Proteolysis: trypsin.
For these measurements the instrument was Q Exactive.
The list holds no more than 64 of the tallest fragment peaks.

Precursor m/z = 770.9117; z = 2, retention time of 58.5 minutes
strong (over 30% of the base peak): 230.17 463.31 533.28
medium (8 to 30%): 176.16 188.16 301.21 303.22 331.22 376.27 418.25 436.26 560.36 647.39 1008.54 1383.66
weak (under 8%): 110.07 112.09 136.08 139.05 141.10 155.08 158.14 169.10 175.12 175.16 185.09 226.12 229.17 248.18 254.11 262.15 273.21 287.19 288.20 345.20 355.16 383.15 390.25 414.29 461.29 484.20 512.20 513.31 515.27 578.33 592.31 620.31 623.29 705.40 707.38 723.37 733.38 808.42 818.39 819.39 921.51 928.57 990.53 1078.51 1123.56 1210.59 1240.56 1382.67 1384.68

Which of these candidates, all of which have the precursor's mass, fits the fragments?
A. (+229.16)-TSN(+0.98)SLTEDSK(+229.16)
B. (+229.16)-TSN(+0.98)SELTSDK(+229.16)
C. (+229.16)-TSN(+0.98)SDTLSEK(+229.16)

Select A ((+229.16)-TSN(+0.98)SLTEDSK(+229.16)).

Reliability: 99%
Interpreted peaks: y1 at 376.27, y2 at 463.31, y3 at 578.33, y4 at 707.38, y5 at 808.42, y6 at 921.51, y7 at 1008.54, y8 at 1123.56, y9 at 1210.59, b1 at 331.22, b2 at 418.25, b3 at 533.28, b4 at 620.31, b8 at 1078.51, y7-H2O at 990.53, b3-H2O at 515.27, a1 at 303.22, a2 at 390.25, a4 at 592.31, cleaved tag at 230.17